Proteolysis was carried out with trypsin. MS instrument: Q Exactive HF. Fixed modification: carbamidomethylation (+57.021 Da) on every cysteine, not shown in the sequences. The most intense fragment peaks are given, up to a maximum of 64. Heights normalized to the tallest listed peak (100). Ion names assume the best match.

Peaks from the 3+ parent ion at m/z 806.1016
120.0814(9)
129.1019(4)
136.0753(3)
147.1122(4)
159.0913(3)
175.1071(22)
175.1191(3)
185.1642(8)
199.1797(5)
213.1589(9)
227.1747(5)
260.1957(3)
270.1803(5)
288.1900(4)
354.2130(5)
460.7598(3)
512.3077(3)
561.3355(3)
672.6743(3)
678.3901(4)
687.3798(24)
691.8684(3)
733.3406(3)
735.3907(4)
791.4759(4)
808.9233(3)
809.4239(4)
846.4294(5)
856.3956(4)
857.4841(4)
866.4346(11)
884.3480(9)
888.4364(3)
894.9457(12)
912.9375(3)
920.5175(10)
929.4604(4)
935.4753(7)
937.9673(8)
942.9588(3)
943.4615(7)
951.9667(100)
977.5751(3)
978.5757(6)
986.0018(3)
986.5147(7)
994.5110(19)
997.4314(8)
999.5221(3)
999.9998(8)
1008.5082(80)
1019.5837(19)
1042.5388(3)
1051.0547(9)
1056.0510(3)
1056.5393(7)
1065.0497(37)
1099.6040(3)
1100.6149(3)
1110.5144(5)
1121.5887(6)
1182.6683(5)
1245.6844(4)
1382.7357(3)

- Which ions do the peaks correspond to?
  175.11 = y(2) +VG, 288.19 = y(3) +I, 354.21 = b(4), 678.39 = b(7) +PLN, 791.48 = b(8) +L, 920.52 = b(9) +E, 460.76 = b(9) 2+, 1019.58 = b(10) +V, 1245.68 = b(12) +PE, 1382.74 = b(13) +H, 691.87 = b(13) 2+, 735.39 = b(14) 2+ +S, 808.92 = b(15) 2+ +F, 866.43 = b(16) 2+ +D, 894.95 = b(17) 2+ +G, 951.97 = b(18) 2+ +N, 1008.51 = b(19) 2+ +L, 1065.05 = b(20) 2+ +L, 1121.59 = b(21) 2+ +I, 270.18 = y(3)-H2O, 1099.60 = b(11)-NH3, 942.96 = b(18)-H2O 2+, 943.46 = b(18)-NH3 2+, 1000.00 = b(19)-NH3 2+, 1056.05 = b(20)-H2O 2+, 1056.54 = b(20)-NH3 2+, 185.16 = int. IV-CO, 199.18 = int. LL-CO, 213.16 = int. IV, 227.17 = int. LL, 120.08 = imm F, 809.42 = b(15) 2+ isotope, 1100.61 = b(11)-NH3 isotope

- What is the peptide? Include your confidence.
  KGPAPLNLEVPEHSFDGNLLIVG [99%]

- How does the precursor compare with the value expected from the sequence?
  A theoretical m/z of 806.1005 puts the error at +1.3 ppm.

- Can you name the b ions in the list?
  b4, b7, b8, b9, b10, b12, b13, b14, b15, b16, b17, b18, b19, b20 and b21.